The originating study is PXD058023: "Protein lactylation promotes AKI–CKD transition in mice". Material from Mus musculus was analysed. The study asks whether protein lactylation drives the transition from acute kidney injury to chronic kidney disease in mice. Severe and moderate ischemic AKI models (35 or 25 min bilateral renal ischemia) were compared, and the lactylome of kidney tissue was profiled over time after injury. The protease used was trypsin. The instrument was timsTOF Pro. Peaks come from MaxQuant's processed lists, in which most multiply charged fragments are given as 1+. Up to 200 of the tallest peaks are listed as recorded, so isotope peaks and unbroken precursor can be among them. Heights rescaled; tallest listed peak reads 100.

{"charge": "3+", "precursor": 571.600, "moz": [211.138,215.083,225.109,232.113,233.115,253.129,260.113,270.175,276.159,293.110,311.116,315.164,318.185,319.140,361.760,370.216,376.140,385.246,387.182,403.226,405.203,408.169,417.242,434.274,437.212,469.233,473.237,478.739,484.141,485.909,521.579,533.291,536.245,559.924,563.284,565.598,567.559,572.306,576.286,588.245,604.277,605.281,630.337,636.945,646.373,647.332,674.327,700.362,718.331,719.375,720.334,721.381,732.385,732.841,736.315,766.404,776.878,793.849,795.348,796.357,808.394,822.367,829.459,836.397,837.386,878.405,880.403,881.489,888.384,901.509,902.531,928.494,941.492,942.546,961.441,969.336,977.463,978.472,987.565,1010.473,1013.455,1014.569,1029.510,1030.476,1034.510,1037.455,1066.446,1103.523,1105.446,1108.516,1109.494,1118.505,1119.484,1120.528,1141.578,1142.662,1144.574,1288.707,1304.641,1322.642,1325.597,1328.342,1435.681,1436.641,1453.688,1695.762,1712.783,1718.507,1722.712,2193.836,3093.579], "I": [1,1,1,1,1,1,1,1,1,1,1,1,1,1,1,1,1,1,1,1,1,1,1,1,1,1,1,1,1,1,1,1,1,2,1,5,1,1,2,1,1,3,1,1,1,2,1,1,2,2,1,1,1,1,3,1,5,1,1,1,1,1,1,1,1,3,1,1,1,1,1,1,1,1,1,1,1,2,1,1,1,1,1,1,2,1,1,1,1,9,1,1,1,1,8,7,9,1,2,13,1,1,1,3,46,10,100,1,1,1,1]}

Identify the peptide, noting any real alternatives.
1. C(+57.02)VMK(+86.04)MVC(+57.02)ANKEEK	90%

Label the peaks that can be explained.
276.16 y2+ +EK; 405.20 y3+ +E; 533.29 y4+ +K; 647.33 y5+ +N; 878.41 y7+ +C(+57.02)A; 977.46 y8+ +V; 1108.52 y9+ +M; 1322.64 y10+ +K(+86.04); 1453.69 y11+ +M; 776.88 y12++ +V; 605.28 b4+; 736.32 b5+ +M; 1066.45 b8+ +VC(+57.02)A; 387.18 y3-H2O+; 315.16 y5-H2O++; 700.36 y6-H2O+; 1304.64 y10-H2O+; 1435.68 y11-H2O+; 1436.64 y11-NH3+; 718.33 y11-H2O++; 588.25 b4-NH3+; 232.11 a2+; 565.60 precursor-H2O+++; 1712.78 precursor+; 576.29 int(VMK(+86.04)M)

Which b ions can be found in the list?
b4, b5 and b8.

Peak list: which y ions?
y2, y3, y4, y5, y7, y8, y9, y10, y11 and y12.

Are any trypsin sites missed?
1 found, after K10.